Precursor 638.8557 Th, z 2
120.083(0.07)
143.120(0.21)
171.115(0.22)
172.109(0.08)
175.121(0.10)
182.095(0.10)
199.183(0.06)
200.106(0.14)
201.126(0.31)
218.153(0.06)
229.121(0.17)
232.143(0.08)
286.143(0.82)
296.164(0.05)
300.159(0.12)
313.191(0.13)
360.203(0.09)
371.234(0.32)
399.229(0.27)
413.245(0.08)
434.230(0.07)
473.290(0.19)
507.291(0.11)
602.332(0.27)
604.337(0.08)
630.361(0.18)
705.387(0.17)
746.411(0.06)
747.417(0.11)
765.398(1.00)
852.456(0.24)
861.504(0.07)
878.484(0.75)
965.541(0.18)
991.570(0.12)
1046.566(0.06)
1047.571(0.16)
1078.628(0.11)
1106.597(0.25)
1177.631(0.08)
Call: VADIIYEIQGR
Probability correct: 99%
Molecular formula: C57H93N15O18; Calculated monoisotopic mass: 1275.6823 Da; Share of listed intensity explained: 70%; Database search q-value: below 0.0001
Fragment ions:
120.083(0.07) unknown
143.120(0.21) a2
171.115(0.22) b2
172.109(0.08) unknown
175.121(0.10) y1
182.095(0.10) unknown
199.183(0.06) unknown
200.106(0.14) unknown
201.126(0.31) int DI-CO
218.153(0.06) unknown
229.121(0.17) int DI
232.143(0.08) y2
286.143(0.82) b3
296.164(0.05) unknown
300.159(0.12) int ADI
313.191(0.13) unknown
360.203(0.09) y3
371.234(0.32) a4
399.229(0.27) b4
413.245(0.08) int ADII
434.230(0.07) unknown
473.290(0.19) y4
507.291(0.11) unknown
602.332(0.27) y5
604.337(0.08) unknown
630.361(0.18) unknown
705.387(0.17) unknown
746.411(0.06) unknown
747.417(0.11) unknown
765.398(1.00) y6
852.456(0.24) unknown
861.504(0.07) unknown
878.484(0.75) y7
965.541(0.18) unknown
991.570(0.12) y8
1046.566(0.06) unknown
1047.571(0.16) unknown
1078.628(0.11) unknown
1106.597(0.25) y9
1177.631(0.08) y10
Apparently also in the isolation window: QAILFTGISEAK (2+, m/z 639.37): b2 200.106, y2 218.153, b3 313.191, y4 434.230, y6 604.337, y7 705.387, y8 852.456, y9 965.541, y10 1078.628

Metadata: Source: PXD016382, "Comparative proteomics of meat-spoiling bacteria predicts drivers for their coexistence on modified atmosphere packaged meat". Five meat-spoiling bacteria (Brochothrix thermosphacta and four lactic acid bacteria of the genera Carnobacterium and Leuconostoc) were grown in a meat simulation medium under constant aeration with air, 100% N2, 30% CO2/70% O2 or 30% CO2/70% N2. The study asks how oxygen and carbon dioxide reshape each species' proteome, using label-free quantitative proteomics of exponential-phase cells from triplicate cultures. Sample details: material: bacterial cells; medium: meat simulation medium; time: exponential growth phase. Proteolytic enzyme: trypsin. Acquisition: HCD on Q Exactive HF-X.